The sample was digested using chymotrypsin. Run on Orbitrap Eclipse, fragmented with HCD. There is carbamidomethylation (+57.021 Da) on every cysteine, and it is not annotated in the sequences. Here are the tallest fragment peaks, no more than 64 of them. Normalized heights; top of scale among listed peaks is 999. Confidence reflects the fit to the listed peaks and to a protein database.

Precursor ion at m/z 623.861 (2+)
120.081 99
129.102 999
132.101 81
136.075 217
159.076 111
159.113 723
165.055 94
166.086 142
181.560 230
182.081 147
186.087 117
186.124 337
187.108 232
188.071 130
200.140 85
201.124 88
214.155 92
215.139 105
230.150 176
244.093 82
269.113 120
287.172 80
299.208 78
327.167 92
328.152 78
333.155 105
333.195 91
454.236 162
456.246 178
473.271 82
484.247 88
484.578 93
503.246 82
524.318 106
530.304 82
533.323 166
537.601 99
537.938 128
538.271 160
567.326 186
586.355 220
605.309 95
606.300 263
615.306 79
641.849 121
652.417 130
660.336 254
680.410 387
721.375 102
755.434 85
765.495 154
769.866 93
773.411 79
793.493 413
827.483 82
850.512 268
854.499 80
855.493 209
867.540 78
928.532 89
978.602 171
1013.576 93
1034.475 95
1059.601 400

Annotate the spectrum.
182.081 (y1) | 269.113 (y2) | 454.236 (b4) | 567.326 (b5) | 680.410 (b6) | 793.493 (b7) | 850.512 (b8) | 978.602 (b9) | 533.323 (b10²⁺) | 524.318 (b10-H2O²⁺) | 652.417 (a6) | 765.495 (a7) | 299.208 (internal-IGK) | 136.075 (immonium Y)

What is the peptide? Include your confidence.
{"RAPEIIIGKSY": 0.99}